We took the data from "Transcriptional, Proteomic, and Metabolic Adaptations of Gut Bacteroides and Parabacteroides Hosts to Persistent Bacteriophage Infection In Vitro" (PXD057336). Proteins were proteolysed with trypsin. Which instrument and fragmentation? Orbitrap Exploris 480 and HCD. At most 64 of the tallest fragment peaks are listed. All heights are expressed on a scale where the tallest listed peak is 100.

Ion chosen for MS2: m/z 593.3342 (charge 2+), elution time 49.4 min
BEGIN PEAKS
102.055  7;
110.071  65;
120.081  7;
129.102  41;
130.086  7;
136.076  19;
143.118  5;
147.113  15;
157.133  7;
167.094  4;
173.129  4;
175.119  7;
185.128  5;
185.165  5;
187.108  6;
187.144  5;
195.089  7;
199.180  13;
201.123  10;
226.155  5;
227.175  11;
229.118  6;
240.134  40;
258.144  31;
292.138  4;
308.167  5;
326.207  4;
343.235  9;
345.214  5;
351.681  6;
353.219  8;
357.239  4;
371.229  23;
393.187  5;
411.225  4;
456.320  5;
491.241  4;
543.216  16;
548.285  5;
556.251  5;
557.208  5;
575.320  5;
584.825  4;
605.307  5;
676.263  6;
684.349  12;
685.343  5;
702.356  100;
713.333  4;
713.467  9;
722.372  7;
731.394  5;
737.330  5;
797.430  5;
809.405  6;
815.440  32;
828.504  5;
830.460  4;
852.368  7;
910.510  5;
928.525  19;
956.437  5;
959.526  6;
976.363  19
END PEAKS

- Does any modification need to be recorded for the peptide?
  None to report.

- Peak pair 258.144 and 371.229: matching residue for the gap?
  A gap of 113.085 fits leucine or isoleucine (L/I), residue mass 113.084.

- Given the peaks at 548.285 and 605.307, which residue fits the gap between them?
  Spacing 57.022 -> glycine (G), residue mass 57.021.

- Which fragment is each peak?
  110.071: immonium H, 129.102: y1-H2O+, 130.086: y1-NH3+, 136.076: immonium Y, 147.113: y1+, 167.094: GH-CO internal, 173.129: SI-CO internal, 195.089: GH internal, 199.180: IL-CO internal, 201.123: SI internal, 227.175: IL internal, 240.134: b3-H2O+, 258.144: b3+, 292.138: PGH internal, 343.235: a4+, 351.681: y6++, 353.219: b4-H2O+, 371.229: b4+, 393.187: PGHT internal, 411.225: y3+, 548.285: y4+, 556.251: PGHTY internal, 584.825: prec-NH3++, 605.307: y5+, 684.349: y6-H2O+, 702.356: y6+, 797.430: y7-H2O+, 815.440: y7+, 910.510: y8-H2O+, 928.525: y8+

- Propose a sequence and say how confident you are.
  GSILLPGHTYK, 0.99